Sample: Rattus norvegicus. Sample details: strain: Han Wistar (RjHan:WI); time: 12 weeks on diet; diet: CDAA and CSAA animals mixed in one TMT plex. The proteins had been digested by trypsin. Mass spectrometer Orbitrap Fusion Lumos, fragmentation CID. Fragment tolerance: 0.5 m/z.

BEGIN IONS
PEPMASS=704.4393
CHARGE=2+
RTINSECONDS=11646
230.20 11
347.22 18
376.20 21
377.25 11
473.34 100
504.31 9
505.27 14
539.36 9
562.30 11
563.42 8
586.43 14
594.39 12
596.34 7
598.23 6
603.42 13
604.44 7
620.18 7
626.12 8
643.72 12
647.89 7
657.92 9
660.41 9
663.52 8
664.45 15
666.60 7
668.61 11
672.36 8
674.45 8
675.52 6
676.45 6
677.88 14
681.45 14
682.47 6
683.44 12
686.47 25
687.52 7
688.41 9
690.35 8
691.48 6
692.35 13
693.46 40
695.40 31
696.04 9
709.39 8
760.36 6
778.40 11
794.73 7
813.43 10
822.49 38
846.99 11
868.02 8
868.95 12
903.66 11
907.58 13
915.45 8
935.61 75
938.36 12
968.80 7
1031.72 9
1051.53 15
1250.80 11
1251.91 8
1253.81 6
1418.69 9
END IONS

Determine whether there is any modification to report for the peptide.
Yes, modified as follows: a TMT 6/10/11-plex tag on the N-terminus and a TMT 6/10/11-plex tag on K8.

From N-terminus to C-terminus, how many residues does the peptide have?
8 amino acid residues.

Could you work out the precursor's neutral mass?
By the relation M = (m/z − 1.00728) × 2, M is 1406.864 Da.

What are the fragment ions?
y1 +K(tmt) at 376.20, y2 +P at 473.34, y3 +I at 586.43, y6 +GFL at 903.66, y7 +Q at 1031.72, b1 +(tmt)-F at 377.25, b2 +Q at 505.27, b3 +G at 562.30, b4 +F at 709.39, b5 +L at 822.49, b6 +I at 935.61, b4-NH3 at 692.35, a6 at 907.58, prec-H2O^2+ at 695.40

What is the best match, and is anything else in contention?
(tmt)-FQGFLIPK(tmt) [0.99]

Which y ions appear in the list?
y1, y2, y3, y6 and y7.